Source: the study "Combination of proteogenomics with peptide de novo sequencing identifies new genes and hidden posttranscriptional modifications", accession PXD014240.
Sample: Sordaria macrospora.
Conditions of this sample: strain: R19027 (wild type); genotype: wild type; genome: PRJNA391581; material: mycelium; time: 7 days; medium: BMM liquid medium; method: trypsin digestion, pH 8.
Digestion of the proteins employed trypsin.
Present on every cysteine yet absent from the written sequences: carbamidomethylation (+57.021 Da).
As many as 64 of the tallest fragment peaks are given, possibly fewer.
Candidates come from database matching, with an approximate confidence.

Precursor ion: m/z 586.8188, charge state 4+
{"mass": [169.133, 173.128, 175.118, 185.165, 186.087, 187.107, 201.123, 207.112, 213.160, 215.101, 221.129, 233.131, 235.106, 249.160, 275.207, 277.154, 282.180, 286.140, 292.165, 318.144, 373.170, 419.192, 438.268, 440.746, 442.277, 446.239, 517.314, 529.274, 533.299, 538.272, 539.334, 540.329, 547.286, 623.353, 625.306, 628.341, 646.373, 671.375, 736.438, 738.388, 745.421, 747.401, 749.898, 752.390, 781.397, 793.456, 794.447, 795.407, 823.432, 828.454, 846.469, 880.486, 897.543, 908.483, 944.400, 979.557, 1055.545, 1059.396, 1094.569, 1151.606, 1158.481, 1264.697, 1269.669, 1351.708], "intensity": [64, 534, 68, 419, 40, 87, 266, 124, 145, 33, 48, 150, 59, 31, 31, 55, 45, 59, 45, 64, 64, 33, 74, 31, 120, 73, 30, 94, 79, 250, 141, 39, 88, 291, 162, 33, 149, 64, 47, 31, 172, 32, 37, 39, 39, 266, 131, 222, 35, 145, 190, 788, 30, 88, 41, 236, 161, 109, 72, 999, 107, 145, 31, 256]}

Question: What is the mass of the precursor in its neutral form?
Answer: Result 2343.246 Da; calc: (m/z − 1.00728) × 4.

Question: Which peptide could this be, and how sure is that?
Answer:
- VTVKGPYTFSIGDVSGLGQYKK, 0.99

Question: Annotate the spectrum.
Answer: 173.128 [a2+] | 186.087 [internal GQ] | 187.107 [internal VS] | 201.123 [b2+] | 207.112 [internal FS-CO] | 215.101 [internal DV] | 235.106 [internal FS] | 275.207 [y2+] | 282.180 [b3-H2O+] | 286.140 [internal IGD] | 292.165 [internal YK] | 318.144 [internal GPY] | 373.170 [internal SIGD] | 419.192 [internal GPYT] | 438.268 [y3+] | 440.746 [y8++] | 446.239 [internal KGPY] | 623.353 [y5+] | 736.438 [y6+] | 745.421 [b7+] | 749.898 [y14++] | 793.456 [y7+] | 828.454 [b8-H2O+] | 846.469 [b8+] | 880.486 [y8+] | 979.557 [y9+] | 1094.569 [y10+] | 1151.606 [y11+] | 1264.697 [y12+] | 1351.708 [y13+]